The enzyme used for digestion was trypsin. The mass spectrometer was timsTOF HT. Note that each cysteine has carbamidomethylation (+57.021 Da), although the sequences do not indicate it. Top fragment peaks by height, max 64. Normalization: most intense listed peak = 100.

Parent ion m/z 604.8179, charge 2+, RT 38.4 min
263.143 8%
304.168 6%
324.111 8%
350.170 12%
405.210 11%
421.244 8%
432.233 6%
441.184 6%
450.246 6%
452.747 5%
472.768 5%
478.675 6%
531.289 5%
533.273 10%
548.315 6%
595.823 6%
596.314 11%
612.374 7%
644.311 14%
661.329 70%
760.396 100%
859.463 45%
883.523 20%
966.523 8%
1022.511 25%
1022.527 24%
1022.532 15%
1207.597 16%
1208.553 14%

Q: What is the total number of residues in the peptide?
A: It has 10 residues.

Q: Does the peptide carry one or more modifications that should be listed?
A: None.

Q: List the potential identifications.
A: SVYVVQQTER - 0.99

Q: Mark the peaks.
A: 760.396 y6 | 661.329 y5 | 859.463 y7 | 1022.527 y8 | 350.170 b3 | 405.210 y3 | 533.273 y4 | 548.315 b5

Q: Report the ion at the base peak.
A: That's y6 at m/z 760.396, in other words the last 6 residues (VQQTER), charge 1+.

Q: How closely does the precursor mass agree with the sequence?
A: The error is +1.3 ppm relative to the theoretical m/z of 604.8171.